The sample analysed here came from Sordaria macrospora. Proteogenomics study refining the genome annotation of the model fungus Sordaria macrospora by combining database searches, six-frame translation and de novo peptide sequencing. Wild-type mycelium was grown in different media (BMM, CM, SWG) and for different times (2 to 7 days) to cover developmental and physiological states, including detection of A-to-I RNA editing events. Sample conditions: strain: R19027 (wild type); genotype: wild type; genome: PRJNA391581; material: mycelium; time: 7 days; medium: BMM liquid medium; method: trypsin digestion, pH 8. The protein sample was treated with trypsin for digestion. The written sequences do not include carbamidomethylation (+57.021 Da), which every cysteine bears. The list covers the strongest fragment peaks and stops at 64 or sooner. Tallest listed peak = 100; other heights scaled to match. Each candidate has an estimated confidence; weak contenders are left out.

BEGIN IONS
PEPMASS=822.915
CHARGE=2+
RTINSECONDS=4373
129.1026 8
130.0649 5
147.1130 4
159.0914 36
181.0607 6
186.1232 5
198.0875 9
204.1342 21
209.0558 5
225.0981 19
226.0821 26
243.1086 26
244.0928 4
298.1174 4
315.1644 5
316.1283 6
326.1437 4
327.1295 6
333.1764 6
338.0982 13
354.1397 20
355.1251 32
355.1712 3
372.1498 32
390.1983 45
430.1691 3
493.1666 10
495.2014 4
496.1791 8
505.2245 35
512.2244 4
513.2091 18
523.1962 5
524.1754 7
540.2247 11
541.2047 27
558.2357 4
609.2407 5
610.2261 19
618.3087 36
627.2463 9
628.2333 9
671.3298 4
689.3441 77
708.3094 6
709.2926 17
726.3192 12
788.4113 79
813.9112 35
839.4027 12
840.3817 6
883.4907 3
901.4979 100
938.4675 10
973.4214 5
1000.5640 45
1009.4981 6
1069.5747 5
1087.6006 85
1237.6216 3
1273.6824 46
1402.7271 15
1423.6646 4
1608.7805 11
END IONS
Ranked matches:
#1 QNEWSVIVALDGEGK: confident, 99%
Mods: none | Elemental formula: C72H113N19O25 | Matched intensity: 85% | Backbone bonds with an ion: 13 of 14 | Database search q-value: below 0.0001 | Source protein: alpha-glucosidase (SMACR_05780, A0A8S8ZEP9) | Protein positions: 1076-1090 | Precursor neutral mass: 1643.815 Da
Ion assignments:
147.11  y1
204.13  y2
333.18  y3
390.20  y4
505.22  y5
618.31  y6
689.34  y7
788.41  y8
901.50  y9
1000.56  y10
1087.60  y11
1273.68  y12
1402.73  y13
243.11  b2
372.15  b3
558.24  b4
129.10  y1-H2O
186.12  y2-H2O
315.16  y3-H2O
671.33  y7-H2O
883.49  y9-H2O
1069.57  y11-H2O
225.10  b2-H2O
226.08  b2-NH3
354.14  b3-H2O
355.13  b3-NH3
540.22  b4-H2O
541.20  b4-NH3
627.25  b5-H2O
628.23  b5-NH3
726.32  b6-H2O
839.40  b7-H2O
840.38  b7-NH3
938.47  b8-H2O
1009.50  b9-H2O
1237.62  b11-H2O
1423.66  b13-H2O
813.91  p-H2O^2+
244.09  internal-NE
298.12  internal-EW-H2O
316.13  internal-EW
430.17  internal-NEW
159.09  immonium W